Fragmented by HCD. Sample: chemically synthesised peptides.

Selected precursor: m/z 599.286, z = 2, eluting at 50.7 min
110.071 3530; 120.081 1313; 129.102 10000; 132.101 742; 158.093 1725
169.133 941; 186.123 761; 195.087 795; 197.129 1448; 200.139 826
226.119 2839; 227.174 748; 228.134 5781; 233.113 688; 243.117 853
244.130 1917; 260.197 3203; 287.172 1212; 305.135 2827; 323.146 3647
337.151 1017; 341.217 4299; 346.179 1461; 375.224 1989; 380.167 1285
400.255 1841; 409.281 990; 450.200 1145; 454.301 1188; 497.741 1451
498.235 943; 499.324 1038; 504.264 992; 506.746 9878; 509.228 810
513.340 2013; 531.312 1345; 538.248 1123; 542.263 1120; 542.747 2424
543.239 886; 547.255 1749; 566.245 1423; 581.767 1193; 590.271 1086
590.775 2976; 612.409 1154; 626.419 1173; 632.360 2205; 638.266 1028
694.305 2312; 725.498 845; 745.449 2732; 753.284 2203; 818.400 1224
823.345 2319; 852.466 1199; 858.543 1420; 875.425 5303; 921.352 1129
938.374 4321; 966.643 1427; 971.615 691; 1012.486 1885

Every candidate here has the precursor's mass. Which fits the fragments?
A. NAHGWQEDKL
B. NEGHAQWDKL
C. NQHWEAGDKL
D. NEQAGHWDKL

Select A (NAHGWQEDKL).

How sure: firm, 99%
Peak annotations:
m/z 110.071: imm H
m/z 132.101: y1
m/z 158.093: a2
m/z 195.087: internal HG
m/z 244.130: internal DK
m/z 260.197: y2
m/z 305.135: b3-H2O
m/z 323.146: b3
m/z 375.224: y3
m/z 380.167: b4
m/z 497.741: y8-H2O++
m/z 498.235: y8-NH3++
m/z 504.264: y4
m/z 506.746: y8++
m/z 509.228: internal HGWQ
m/z 538.248: a5
m/z 542.263: y9++
m/z 566.245: b5
m/z 590.775: p-NH3++
m/z 694.305: b6
m/z 818.400: y6
m/z 823.345: b7
m/z 875.425: y7
m/z 921.352: b8-NH3
m/z 938.374: b8
m/z 1012.486: y8
Probable co-eluting peptide: LNLLITGKIVD [z=2] - b2 228.134, y2 233.113, b3 341.217, b4 454.301, y5 531.312, y6 632.360, y7 745.449, y9 971.615